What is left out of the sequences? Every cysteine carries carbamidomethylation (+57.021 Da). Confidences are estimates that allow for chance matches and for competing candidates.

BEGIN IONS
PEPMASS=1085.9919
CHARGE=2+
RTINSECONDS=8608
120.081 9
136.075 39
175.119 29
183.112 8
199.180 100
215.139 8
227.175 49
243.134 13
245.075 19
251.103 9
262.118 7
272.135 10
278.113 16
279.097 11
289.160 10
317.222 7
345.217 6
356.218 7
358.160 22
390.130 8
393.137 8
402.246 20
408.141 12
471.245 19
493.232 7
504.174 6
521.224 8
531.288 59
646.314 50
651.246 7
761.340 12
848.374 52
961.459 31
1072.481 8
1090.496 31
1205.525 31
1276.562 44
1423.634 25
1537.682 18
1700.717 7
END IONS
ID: LIEDYNFADEISDDELNR
Est. probability: 0.99
Also possible: none close
Chemical formula: C93H139N23O37 | Monoisotopic mass: 2169.9702 Da | Explained intensity: 94% | Bond coverage: 16 of 17 | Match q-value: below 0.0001 | Precursor neutral mass: 2169.969 Da
Labelled peaks: 120.08 [F immonium], 136.08 [Y immonium], 175.12 [y1+], 199.18 [a2+], 215.14 [IE-CO internal], 227.18 [b2+], 243.13 [IE internal], 245.08 [ED internal], 251.10 [DY-CO internal], 262.12 [NF internal], 272.14 [y2-NH3+], 278.11 [YN internal], 279.10 [DY internal], 289.16 [y2+], 356.22 [b3+], 358.16 [IED internal], 390.13 [EDY-H2O internal], 393.14 [DYN internal], 402.25 [y3+], 408.14 [EDY internal], 471.25 [b4+], 521.22 [IEDY internal], 531.29 [y4+], 646.31 [y5+], 761.34 [y6+], 848.37 [y7+], 961.46 [y8+], 1072.48 [y9-H2O+], 1090.50 [y9+], 1205.53 [y10+], 1276.56 [y11+], 1423.63 [y12+], 1537.68 [y13+]

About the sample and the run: The study covers Candida albicans and Proteus mirabilis HI4320. Sample details: strain: HI4320; medium: KBM cell culture medium; treatment: none (unconditioned medium); time: 5 h. Protein digestion was performed with trypsin. Acquisition was done on Q Exactive HF.